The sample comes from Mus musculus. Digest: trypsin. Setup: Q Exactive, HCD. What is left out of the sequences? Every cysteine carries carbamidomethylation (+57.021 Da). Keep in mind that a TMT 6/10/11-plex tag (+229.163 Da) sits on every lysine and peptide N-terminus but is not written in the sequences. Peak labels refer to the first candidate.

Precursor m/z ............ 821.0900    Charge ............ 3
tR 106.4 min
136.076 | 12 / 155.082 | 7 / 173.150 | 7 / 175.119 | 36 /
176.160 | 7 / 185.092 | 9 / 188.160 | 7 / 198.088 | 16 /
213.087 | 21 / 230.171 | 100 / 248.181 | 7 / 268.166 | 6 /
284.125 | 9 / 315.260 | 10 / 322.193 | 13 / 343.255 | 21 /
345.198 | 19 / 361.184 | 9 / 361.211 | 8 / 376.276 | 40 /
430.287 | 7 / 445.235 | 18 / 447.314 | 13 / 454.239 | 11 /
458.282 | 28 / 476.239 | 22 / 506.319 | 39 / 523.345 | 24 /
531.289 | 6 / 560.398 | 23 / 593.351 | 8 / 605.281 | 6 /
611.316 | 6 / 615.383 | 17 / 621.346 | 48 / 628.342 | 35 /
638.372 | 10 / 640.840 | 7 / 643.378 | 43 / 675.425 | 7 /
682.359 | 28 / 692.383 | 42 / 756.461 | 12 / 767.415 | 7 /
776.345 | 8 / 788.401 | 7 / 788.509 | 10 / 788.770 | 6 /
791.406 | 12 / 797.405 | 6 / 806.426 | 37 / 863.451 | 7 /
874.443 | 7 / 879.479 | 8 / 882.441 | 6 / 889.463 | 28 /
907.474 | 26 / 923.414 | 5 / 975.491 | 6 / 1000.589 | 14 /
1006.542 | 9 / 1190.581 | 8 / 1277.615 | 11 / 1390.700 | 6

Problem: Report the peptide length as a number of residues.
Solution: It has 15 residues.

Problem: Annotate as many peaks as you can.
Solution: 376.276 -> y1, 447.314 -> y2, 560.398 -> y3, 675.425 -> y4, 788.509 -> y5, 1000.589 -> y7, 361.211 -> b1, 476.239 -> b2, 605.281 -> b3, 776.345 -> b5, 923.414 -> b6, 640.840 -> b7²⁺, 430.287 -> y2-NH3, 682.359 -> b8-H3PO4²⁺, 788.401 -> b10-H3PO4²⁺, 230.171 -> tag ion

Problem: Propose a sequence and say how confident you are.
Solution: MDEGNFKT[Phospho]PDIDLAK (90%)

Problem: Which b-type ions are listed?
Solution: b1, b2, b3, b5, b6 and b7.

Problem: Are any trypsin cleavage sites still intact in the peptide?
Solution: 1 left uncut: after K7.

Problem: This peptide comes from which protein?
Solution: Neural cell adhesion molecule 1 (Ncam1, P13595), residues 1023 to 1037.

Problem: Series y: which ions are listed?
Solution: y1, y2, y3, y4, y5 and y7.